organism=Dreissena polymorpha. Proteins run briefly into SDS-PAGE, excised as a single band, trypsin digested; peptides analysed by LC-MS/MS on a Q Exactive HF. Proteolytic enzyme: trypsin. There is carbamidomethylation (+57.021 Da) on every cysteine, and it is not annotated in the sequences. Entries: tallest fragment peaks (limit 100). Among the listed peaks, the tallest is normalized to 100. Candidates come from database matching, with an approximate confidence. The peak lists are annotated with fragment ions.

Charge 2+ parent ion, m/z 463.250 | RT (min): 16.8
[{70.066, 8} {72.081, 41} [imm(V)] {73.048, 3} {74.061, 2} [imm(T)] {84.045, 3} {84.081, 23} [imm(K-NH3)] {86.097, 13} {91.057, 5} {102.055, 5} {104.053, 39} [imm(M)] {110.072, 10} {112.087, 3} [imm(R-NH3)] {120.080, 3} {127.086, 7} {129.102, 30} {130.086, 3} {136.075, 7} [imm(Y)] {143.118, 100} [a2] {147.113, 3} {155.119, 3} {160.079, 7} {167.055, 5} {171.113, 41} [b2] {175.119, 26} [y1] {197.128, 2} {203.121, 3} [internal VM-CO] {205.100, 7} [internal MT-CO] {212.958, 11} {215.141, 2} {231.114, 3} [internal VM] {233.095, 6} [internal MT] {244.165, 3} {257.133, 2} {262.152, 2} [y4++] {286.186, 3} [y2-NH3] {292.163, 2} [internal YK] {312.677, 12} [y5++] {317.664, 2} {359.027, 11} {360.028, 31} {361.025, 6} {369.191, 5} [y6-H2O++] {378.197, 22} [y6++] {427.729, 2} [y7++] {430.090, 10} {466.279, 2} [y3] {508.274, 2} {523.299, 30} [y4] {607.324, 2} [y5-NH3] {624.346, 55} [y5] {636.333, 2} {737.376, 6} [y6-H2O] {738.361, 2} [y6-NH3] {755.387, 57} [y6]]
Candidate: AVMTGYKR - 99%
Modified residues: none
Monoisotopic mass: 924.4851 Da
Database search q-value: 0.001
Protein's organism: Dreissena polymorpha
Order not fixed by the main ion series: Y6-K7